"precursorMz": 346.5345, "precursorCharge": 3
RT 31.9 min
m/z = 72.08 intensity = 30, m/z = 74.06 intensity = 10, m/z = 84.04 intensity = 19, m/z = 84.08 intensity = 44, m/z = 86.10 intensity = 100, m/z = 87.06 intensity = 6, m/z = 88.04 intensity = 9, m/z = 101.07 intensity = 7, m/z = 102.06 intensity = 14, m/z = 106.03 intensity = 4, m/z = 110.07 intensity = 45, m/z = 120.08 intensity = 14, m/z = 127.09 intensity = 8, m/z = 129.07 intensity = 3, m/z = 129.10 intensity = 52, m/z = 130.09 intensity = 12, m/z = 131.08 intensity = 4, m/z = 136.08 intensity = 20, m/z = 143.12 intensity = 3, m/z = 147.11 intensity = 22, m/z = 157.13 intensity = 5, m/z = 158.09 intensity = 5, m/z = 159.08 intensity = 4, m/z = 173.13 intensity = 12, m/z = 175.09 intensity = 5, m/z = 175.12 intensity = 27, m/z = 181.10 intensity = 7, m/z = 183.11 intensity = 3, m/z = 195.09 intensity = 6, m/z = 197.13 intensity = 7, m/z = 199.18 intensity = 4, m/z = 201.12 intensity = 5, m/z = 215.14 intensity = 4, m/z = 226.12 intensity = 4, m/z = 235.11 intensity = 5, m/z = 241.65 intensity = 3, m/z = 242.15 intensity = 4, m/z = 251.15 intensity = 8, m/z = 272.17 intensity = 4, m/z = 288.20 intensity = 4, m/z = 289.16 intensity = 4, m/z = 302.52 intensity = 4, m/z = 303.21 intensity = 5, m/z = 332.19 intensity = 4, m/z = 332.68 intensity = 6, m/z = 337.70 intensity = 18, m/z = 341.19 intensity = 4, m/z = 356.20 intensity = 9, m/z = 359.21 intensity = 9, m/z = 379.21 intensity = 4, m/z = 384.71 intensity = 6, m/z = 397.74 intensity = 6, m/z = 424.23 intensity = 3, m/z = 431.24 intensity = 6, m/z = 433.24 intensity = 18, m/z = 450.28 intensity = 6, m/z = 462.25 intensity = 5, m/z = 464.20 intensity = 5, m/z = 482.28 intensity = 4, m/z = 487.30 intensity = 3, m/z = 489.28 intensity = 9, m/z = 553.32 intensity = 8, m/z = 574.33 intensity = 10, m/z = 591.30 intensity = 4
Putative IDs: {"DKLQAHGIR": "98%"}
Modified residues: none | Precursor error: +3.7 ppm | Cleavages seen: 6 of 8 | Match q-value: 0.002 | Species: Homo sapiens
Matched peaks:
immonium Q-NH3: 84.04
immonium K-NH3: 84.08
immonium L/I: 86.10
a_1: 88.04
immonium Q: 101.07
immonium H: 110.07
y_1-NH3: 158.09
y_1: 175.12
b_2-H2O: 226.12
y_4++: 241.65
y_2: 288.20
y_6-NH3++: 332.68
y_6++: 341.19
y_7++: 397.74
y_4: 482.28
y_5: 553.32

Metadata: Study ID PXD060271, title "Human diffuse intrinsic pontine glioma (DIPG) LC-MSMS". Species sampled: Homo sapiens. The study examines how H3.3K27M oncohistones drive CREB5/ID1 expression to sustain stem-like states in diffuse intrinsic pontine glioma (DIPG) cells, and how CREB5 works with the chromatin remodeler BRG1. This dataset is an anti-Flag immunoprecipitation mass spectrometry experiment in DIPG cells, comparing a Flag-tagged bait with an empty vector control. Sample conditions: material: cells; extract: anti-Flag immunoprecipitation. Proteolytic enzyme: trypsin. Instrument: Q Exactive HF, HCD.